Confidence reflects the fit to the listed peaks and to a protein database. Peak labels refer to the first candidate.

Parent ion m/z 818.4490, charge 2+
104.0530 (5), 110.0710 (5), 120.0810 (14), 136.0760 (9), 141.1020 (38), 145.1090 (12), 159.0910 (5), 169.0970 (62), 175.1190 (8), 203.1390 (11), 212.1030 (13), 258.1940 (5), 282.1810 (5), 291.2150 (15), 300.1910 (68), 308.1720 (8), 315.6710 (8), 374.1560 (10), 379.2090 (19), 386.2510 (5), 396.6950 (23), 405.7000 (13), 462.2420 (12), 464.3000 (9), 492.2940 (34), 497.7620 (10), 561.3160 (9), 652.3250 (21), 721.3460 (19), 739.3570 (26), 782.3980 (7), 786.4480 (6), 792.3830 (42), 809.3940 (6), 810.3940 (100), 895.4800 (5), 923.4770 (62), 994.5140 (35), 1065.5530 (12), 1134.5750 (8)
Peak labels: y2 +AL = 203.1390; y3 +P = 300.1910; b1 +[iTRAQ4plex]-Y = 308.1720; b2 +A = 379.2090; b3 +I = 492.2940; b4 +C[Carbamidomethyl] = 652.3250; b5 +S = 739.3570; b6 +A = 810.3940; b7 +L = 923.4770; b8 +A = 994.5140; b9 +A = 1065.5530; y3-18 = 282.1810; b5-18 = 721.3460; b6-18 = 792.3830; b10-18 = 1134.5750; a3 = 464.3000; a6 = 782.3980; a7 = 895.4800; int. PA-28 = 141.1020; int. PA = 169.0970; imm. Y = 136.0760; tag ion = 145.1090
Match: [iTRAQ4plex]-YAIC[Carbamidomethyl]SALAASALPAL
Certainty: high, 99%
Next best: none found
Formula: C71[13C]3H122N17[15N]O21S | Calculated monoisotopic mass: 1634.8824 Da | Precursor error: +0.7 ppm | Share of listed intensity explained: 78% | From protein: Large ribosomal subunit protein uL4 (Rpl4, Q9D8E6) | Protein positions: 122-136 | Peptide ends: one end was not made by the enzyme | Stretches of unproven order: S10-L12, A14-L15

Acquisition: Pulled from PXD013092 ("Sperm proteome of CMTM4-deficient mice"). Source organism: Mus musculus. Sample details: material: sperm; itraq mix: Cmtm4 knockout and wild type. Protease used: trypsin. Instrument = Q Exactive.